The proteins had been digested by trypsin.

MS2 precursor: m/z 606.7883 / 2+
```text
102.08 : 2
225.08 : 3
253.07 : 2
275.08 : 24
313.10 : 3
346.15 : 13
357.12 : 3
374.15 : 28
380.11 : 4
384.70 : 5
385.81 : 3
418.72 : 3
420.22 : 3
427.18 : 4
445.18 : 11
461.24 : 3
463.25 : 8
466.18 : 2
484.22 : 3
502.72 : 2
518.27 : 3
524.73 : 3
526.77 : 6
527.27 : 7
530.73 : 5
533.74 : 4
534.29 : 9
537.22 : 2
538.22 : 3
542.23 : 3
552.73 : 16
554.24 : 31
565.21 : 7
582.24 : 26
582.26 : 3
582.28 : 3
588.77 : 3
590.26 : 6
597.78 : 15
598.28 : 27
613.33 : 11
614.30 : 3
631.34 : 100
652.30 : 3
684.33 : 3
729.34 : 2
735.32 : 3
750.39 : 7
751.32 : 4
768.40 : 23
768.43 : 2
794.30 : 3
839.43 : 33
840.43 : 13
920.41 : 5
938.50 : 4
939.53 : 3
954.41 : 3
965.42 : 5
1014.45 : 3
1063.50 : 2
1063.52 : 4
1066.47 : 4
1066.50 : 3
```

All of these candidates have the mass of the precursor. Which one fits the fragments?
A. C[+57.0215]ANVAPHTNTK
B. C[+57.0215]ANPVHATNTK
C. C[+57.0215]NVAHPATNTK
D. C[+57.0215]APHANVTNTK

C[+57.0215]NVAHPATNTK, choice C.

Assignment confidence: 99%
Annotated peaks:
275.08  b(2)
346.15  a(3)
357.12  b(3)-NH3
374.15  b(3)
384.70  y(7)(2+)
420.22  y(8)(2+)
427.18  b(4)-H2O
445.18  b(4)
461.24  y(9)-NH3(2+)
463.25  y(4)
518.27  y(10)-NH3(2+)
524.73  b(10)-H2O(2+)
526.77  y(10)(2+)
527.27  y(10)(2+) M+1
533.74  b(10)(2+)
534.29  y(5)
554.24  a(5)
565.21  b(5)-NH3
582.24  b(5)
597.78  prec-H2O(2+)
598.28  prec-NH3(2+)
613.33  y(6)-H2O
614.30  y(6)-NH3
631.34  y(6)
750.39  y(7)-H2O
768.40  y(7)
839.43  y(8)
938.50  y(9)
965.42  b(9)
1066.47  b(10)